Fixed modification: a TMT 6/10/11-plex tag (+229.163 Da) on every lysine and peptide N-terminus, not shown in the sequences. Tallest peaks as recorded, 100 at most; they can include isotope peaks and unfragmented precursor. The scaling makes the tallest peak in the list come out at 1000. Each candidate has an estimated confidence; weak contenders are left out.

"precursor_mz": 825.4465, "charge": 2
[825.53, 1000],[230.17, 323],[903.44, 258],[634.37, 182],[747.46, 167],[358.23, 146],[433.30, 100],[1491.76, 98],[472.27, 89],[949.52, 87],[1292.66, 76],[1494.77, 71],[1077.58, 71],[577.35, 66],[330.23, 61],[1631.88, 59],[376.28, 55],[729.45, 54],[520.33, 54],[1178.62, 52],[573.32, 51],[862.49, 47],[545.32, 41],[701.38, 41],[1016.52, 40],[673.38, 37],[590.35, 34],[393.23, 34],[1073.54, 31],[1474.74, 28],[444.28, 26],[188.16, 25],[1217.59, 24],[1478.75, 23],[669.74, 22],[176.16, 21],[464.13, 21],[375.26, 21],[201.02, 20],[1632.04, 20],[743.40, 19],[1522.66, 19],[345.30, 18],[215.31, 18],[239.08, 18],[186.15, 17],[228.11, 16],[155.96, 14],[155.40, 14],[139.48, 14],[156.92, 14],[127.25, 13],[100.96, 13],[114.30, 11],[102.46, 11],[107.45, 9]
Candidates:
1. QNTQSDIGGSGK (confidence 99%)
Formula: C62[13C]8H118N18[15N]2O25
Calculated monoisotopic mass: 1648.8786 Da
Bond coverage: 11 of 11
Neutral mass: 1648.878 Da
Identified fragments: 230.17 (intact tag) | 330.23 (a1) | 358.23 (b1) | 376.28 (y1) | 433.30 (y2) | 444.28 (a2) | 472.27 (b2) | 520.33 (y3) | 545.32 (a3) | 573.32 (b3) | 577.35 (y4) | 634.37 (y5) | 673.38 (a4) | 701.38 (b4) | 729.45 (y6-H2O) | 747.46 (y6) | 862.49 (y7) | 903.44 (b6) | 949.52 (y8) | 1016.52 (b7) | 1073.54 (b8) | 1077.58 (y9) | 1178.62 (y10) | 1217.59 (b10) | 1292.66 (y11)

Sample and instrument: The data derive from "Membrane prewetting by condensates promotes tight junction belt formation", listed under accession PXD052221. The sample was taken from Canis lupus familiaris. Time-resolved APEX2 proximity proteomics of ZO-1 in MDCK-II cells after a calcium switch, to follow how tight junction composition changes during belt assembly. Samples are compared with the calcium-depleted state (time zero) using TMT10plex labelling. Experimental condition: strain: MDCK-II. Cleavage enzyme: trypsin. MS/MS acquired on Orbitrap Fusion Lumos.